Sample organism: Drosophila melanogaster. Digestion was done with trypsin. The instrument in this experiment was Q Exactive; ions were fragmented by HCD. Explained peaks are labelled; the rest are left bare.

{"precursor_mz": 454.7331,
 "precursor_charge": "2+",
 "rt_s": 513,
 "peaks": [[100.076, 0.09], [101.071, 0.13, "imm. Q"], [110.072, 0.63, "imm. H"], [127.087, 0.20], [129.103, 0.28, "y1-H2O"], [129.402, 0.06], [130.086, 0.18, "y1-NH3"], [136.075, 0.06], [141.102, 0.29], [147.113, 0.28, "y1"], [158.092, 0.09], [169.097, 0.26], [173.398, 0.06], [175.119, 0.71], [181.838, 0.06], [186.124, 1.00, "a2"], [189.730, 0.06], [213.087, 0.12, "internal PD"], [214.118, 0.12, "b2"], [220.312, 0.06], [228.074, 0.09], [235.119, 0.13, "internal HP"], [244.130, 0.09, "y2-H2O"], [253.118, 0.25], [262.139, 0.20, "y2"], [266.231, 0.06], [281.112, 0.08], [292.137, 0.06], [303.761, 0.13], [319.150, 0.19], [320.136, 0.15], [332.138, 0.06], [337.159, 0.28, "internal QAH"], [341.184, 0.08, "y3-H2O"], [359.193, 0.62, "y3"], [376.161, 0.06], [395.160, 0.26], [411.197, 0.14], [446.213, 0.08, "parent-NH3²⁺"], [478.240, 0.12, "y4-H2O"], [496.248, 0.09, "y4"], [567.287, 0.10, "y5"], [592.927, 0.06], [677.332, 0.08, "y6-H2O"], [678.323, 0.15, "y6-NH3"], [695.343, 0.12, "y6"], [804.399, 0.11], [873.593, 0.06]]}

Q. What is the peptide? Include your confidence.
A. {"NVQAHPDK": "confident, 99%"}